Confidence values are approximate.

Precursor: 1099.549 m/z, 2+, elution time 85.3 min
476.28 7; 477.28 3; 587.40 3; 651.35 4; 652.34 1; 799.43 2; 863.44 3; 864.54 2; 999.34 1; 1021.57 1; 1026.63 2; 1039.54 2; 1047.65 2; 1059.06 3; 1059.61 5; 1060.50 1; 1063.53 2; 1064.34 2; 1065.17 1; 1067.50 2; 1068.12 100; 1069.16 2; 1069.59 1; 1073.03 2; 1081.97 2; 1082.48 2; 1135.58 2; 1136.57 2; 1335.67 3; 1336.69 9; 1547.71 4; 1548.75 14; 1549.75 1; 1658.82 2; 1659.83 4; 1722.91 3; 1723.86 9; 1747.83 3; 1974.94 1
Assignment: [TMTpro]-M[Oxidation]AQPDAENGFLLDGFPR, probable, 90%
Modifications: a TMTpro tag on the N-terminus and oxidation on M1
Molecular formula: C91[13C]7H149N23[15N]2O30S
Calculated mass: 2197.0798 Da
Bond coverage: 4 of 16
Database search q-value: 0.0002
Neutral mass: 2197.083 Da
Annotation:
476.28 7 "y4"; 477.28 3 "y4 13C"; 587.40 3 "unassigned"; 651.35 4 "b3"; 652.34 1 "b3 13C"; 799.43 2 "y7-H2O"; 863.44 3 "b5"; 864.54 2 "b5 13C"; 999.34 1 "unassigned"; 1021.57 1 "unassigned"; 1026.63 2 "unassigned"; 1039.54 2 "unassigned"; 1047.65 2 "unassigned"; 1059.06 3 "unassigned"; 1059.61 5 "unassigned"; 1060.50 1 "unassigned"; 1063.53 2 "b7"; 1064.34 2 "unassigned"; 1065.17 1 "unassigned"; 1067.50 2 "unassigned"; 1068.12 100 "unassigned"; 1069.16 2 "unassigned"; 1069.59 1 "unassigned"; 1073.03 2 "unassigned"; 1081.97 2 "unassigned"; 1082.48 2 "unassigned"; 1135.58 2 "unassigned"; 1136.57 2 "unassigned"; 1335.67 3 "y12"; 1336.69 9 "unassigned"; 1547.71 4 "y14"; 1548.75 14 "unassigned"; 1549.75 1 "unassigned"; 1658.82 2 "y15-NH3"; 1659.83 4 "unassigned"; 1722.91 3 "b13"; 1723.86 9 "unassigned"; 1747.83 3 "unassigned"; 1974.94 1 "unassigned"

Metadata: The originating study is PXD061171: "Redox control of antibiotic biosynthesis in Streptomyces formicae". The sample originates from Streptomyces formicae. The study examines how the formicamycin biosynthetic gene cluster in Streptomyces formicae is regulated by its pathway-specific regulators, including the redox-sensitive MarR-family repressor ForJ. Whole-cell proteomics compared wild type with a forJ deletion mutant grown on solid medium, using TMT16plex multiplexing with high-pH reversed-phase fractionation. Experimental condition: material: whole-cell biomass; medium: SFM agar; time: 5 days growth. The enzyme used for digestion was trypsin. The instrument was Orbitrap Eclipse, and the fragmentation method was CID. Low-resolution MS/MS; allow 0.5 m/z on fragment masses.